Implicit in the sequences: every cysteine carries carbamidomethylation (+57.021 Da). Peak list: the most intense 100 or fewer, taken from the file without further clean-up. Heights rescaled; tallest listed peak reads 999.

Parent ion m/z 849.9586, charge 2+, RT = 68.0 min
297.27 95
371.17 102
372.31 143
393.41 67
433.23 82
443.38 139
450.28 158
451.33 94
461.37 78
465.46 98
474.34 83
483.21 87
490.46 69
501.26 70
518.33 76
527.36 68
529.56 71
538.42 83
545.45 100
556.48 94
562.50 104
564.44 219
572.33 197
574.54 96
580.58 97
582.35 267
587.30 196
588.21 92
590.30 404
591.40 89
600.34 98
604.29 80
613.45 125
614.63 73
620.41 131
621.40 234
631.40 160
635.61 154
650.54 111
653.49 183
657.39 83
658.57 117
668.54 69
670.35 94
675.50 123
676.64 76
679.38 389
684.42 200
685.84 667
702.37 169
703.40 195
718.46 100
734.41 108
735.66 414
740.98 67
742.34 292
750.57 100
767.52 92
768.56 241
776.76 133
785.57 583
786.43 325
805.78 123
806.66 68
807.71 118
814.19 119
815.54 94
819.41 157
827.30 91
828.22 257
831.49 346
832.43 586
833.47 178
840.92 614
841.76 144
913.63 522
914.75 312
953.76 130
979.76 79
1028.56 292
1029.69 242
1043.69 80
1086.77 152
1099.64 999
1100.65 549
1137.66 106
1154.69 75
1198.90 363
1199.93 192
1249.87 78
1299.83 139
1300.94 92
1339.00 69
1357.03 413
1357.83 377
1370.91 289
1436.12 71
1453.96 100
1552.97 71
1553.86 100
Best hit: AGTIGTVADKTAYGFVK
Assignment confidence: 0.99
Modified residues: none
Matched intensity: 44%
Cleavages seen: 13 of 16
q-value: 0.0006
Protein: DNA polymerase III PolC-type (polC, A0A7W0BXV0)
Location: 995-1011
Neutral mass: 1697.903 Da
Assigned peaks: 372.31 (a5) | 393.41 (y3) | 450.28 (y4) | 501.26 (b6) | 572.33 (a7) | 582.35 (b7-H2O) | 600.34 (b7) | 613.45 (y5) | 650.54 (y12 2+) | 653.49 (b8-H2O) | 684.42 (y6) | 735.66 (y14 2+) | 767.52 (y7-H2O) | 768.56 (b9-H2O or y7-NH3) | 785.57 (y7) | 840.92 (precursor-H2O 2+) | 913.63 (y8) | 914.75 (y8 M+1) | 1028.56 (y9) | 1029.69 (y9 M+1) | 1086.77 (b12) | 1099.64 (y10) | 1100.65 (y10 M+1) | 1198.90 (y11) | 1199.93 (y11 M+1) | 1249.87 (b13) | 1299.83 (y12) | 1300.94 (y12 M+1) | 1339.00 (y13-H2O) | 1357.03 (y13) | 1453.96 (b15)

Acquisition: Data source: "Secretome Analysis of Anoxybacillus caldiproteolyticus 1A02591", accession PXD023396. The specimen is from Thermaerobacillus caldiproteolyticus. Culture supernatant after 12 h at 55°C in casein medium; proteins precipitated with TCA/acetone, denatured in guanidine-HCl, reduced, alkylated, trypsin digested, ZipTip C18 desalted; LC-MS/MS on LTQ Orbitrap Elite. The sample: strain: 1A02591; material: culture supernatant (secretome); medium: casein medium (0.3% casein, 0.2% yeast extract, artificial seawater, pH 7.5); time: 12 h growth at 55°C; extract: TCA/acetone precipitated proteins, trypsin digest; genome: JAEILW000000000. enzyme=trypsin. The instrument in this experiment was LTQ Orbitrap Elite; ions were fragmented by CID. Fragment tolerance: 0.5 m/z.